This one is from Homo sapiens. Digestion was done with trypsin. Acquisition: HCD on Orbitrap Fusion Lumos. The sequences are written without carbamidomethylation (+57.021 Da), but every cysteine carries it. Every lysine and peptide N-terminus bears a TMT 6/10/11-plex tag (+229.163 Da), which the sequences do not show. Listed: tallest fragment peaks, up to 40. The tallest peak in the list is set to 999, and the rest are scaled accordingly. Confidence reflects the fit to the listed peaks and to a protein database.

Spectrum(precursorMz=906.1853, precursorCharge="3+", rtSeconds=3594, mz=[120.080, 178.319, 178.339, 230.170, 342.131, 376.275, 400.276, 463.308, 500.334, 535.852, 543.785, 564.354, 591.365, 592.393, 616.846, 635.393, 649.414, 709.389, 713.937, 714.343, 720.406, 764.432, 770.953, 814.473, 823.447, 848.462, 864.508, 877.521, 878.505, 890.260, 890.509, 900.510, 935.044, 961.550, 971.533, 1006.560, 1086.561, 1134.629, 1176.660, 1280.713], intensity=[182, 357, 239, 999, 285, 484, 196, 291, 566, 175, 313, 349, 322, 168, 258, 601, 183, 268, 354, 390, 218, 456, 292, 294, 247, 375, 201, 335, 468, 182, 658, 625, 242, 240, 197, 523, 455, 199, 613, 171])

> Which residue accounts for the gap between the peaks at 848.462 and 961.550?
The step is 113.088; leucine or isoleucine (L/I) has residue mass 113.084 and matches it.

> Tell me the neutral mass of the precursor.
Neutral mass = 3 × (m/z − 1.00728) = 2715.534 Da.

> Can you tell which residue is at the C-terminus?
Lysine, i.e. K.

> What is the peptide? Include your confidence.
IAIKDALNENSQLQESQK 99%

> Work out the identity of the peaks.
| m/z | ion |
|---|---|
| 230.170 | cleaved tag |
| 376.275 | y1 |
| 500.334 | b5++ |
| 535.852 | b6++ |
| 591.365 | y3 |
| 592.393 | b7++ |
| 649.414 | b8++ |
| 713.937 | b9++ |
| 720.406 | y4 |
| 770.953 | b10++ |
| 814.473 | b11++ |
| 848.462 | y5 |
| 878.505 | b12++ |
| 900.510 | precursor-NH3+++ |
| 935.044 | b13++ |
| 961.550 | y6 |

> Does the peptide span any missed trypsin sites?
1; cleavage was missed after K4.

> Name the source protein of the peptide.
Melanoma inhibitory activity protein 2 (MIA2, Q96PC5), residues 814 to 831.